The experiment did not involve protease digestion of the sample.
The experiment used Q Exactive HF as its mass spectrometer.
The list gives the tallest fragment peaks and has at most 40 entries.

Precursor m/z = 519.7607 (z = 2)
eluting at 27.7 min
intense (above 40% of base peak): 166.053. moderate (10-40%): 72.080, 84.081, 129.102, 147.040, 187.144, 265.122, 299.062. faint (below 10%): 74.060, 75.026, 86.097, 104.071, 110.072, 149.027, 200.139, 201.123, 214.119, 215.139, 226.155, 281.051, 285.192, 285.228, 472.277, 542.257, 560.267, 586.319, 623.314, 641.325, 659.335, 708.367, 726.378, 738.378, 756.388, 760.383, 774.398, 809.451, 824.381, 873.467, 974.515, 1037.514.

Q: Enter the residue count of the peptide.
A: Its length is 9 residues.

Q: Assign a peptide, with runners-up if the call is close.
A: TIKENSTVM[+15.9949] [0.99]

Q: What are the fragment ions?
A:
- Imm-V, 72.080
- a1, 74.060
- Imm-K-NH3, 84.081
- Imm-L/I, 86.097
- y1, 166.053
- a2, 187.144
- y2-CH4SO, 201.123
- b2, 215.139
- y2, 265.122
- b4, 472.277
- b5, 586.319
- b7-H2O, 756.388
- y7-CH4SO, 760.383
- b7, 774.398
- y7, 824.381
- b8, 873.467

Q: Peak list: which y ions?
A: y1, y2 and y7.

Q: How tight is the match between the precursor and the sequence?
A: The m/z should be 519.7604 in theory, so the error is +0.5 ppm.

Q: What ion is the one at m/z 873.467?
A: The m/z 873.467 peak is b8, meaning the first 8 residues (TIKENSTV), charge 1+.